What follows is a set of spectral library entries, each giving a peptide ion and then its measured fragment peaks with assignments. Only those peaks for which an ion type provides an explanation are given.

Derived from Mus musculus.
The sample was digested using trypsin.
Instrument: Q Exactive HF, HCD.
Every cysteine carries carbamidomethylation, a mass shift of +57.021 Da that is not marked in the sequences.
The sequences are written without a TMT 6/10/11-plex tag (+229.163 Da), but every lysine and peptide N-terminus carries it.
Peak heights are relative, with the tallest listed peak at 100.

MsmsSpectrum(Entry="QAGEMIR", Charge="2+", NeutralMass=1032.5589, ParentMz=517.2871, masses=np.array([157.11, 158.09, 175.12, 187.07, 217.14, 230.17, 245.13, 258.11, 261.09, 271.18, 288.20, 318.11, 330.23, 358.23, 389.15, 401.27, 402.22, 419.24, 429.27, 486.29, 587.33, 588.28, 605.31, 615.33, 659.32, 676.34, 718.37, 746.37]), heights=np.array([4, 26, 100, 10, 15, 58, 5, 21, 4, 14, 8, 8, 14, 30, 12, 3, 5, 17, 15, 24, 29, 2, 7, 93, 2, 17, 13, 33]), label=["y1-H2O", "y1-NH3", "y1", "int(GE)", "int(MI-CO)", "intact tag", "int(MI)", "int(AGE)", "int(EM)", "y2-NH3", "y2", "int(GEM)", "a1", "b1", "int(AGEM)", "a2", "y3-NH3", "y3", "b2", "b3", "a4", "y5-NH3", "y5", "b4", "y6-NH3", "y6", "a5", "b5"])
Estimated confidence: 99%

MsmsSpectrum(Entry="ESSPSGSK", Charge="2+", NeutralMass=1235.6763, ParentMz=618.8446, masses=np.array([230.17, 329.15, 331.22, 359.21, 376.28, 418.25, 428.23, 446.24, 463.31, 505.28, 515.27, 520.33, 533.28, 607.36, 609.84, 686.41, 689.37, 704.41, 717.36, 774.38, 791.45, 833.42, 860.47, 861.42, 878.48]), heights=np.array([100, 3, 25, 35, 18, 11, 2, 26, 9, 26, 7, 14, 27, 11, 2, 3, 4, 45, 4, 5, 12, 4, 2, 4, 21]), label=["intact tag", "int(SPSG)", "a1", "b1", "y1", "a2", "b2-H2O", "b2", "y2", "a3", "b3-H2O", "y3", "b3", "y4", "precursor-H2O++", "y5-H2O", "a5", "y5", "b5", "b6", "y6", "a7", "y7-H2O", "b7", "y7"])
Estimated confidence: 99%

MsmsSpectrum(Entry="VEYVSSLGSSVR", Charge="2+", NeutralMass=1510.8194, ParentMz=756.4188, masses=np.array([136.08, 158.09, 159.11, 173.13, 175.12, 187.11, 201.12, 230.17, 257.16, 258.15, 265.12, 274.19, 293.11, 301.24, 329.24, 344.19, 345.18, 361.22, 392.18, 430.29, 448.25, 458.28, 488.25, 505.27, 593.35, 618.36, 621.35, 692.42, 705.39, 720.41, 789.43, 792.42, 807.45, 866.48, 876.47, 891.49, 894.48, 989.55, 1054.55, 1064.59, 1165.58, 1183.60]), heights=np.array([6, 17, 10, 3, 58, 7, 3, 100, 10, 3, 5, 6, 6, 35, 31, 5, 4, 5, 6, 11, 5, 41, 5, 5, 10, 4, 39, 5, 6, 20, 7, 15, 15, 4, 16, 8, 18, 3, 18, 4, 5, 14]), label=["imm. Y", "y1-NH3", "int(VS-CO)", "int(SL-CO)", "y1", "int(VS)", "int(SL)", "intact tag", "y2-NH3", "int(SLG)", "int(EY-CO)", "y2", "int(EY)", "a1", "b1", "y3-NH3", "int(SSLG)", "y3", "int(EYV)", "a2", "y4", "b2", "y5-NH3", "y5", "a3", "y6", "b3", "a4", "y7", "b4", "b5-H2O", "y8", "b5", "a6", "b6-H2O", "y9", "b6", "b7-H2O", "y10", "b8", "y11-H2O", "y11"])
Estimated confidence: 99%